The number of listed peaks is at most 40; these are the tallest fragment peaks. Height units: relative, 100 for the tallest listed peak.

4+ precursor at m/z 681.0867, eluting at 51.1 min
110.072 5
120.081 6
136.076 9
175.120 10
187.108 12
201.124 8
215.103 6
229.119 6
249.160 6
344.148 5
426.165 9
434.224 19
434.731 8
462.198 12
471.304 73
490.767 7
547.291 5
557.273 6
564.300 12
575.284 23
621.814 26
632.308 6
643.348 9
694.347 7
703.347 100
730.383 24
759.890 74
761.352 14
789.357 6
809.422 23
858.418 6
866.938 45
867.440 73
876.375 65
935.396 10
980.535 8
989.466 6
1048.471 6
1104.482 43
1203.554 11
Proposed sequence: SPGGYLGEDIDVLYDFIHSGDPAKR 90%; else PSGGYLGEDIDVLYDFIHSGDPAKR 5%
These differ by one swap of neighbours.
Modified residues: none | Formula: C122H181N31O40 | Explained intensity: 96% | From protein: Xaa-Pro dipeptidyl-peptidase (Celly_2678, F0RAD2) | Location: 260-284 | Taxon: Cellulophaga lytica | Precursor neutral mass: 2720.318 Da | Residues whose order the peaks leave open: S1-Y5, G20-D21, P22-K24
Fragment ions (first sequence): y12++ = 703.347; y13++ = 759.890; y4 = 471.304; y8 = 867.440; b9 = 876.375; y15++ = 866.938; b11 = 1104.482; y11++ = 621.814; y7 = 730.383; b6 = 575.284; y14++ = 809.422; y8++ = 434.224; b8 = 761.352; y10++ = 564.300; DV-CO internal = 187.108; b5 = 462.198; b12 = 1203.554; y1 = 175.120; y6 = 643.348; YDF internal = 426.165; immonium Y = 136.076; y9 = 980.535; DI-CO internal = 201.124; y12-H2O++ = 694.347; y9++ = 490.767; immonium F = 120.081; b6-H2O = 557.273; DI internal = 229.119; b7 = 632.308; y15-NH3++ = 858.418; b10 = 989.466; DV internal = 215.103; immonium H = 110.072; a6 = 547.291; DID internal = 344.148

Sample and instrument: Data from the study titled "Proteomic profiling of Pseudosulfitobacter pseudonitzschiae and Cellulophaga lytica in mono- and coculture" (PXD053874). Species listed for the study: Cellulophaga lytica and Pseudosulfitobacter pseudonitzschiae. Sample conditions: material: cells from agar colonies; medium: RMAR agar (1.2% agar). Digestion enzyme: trypsin. MS/MS on Orbitrap Exploris 480, fragmentation by HCD.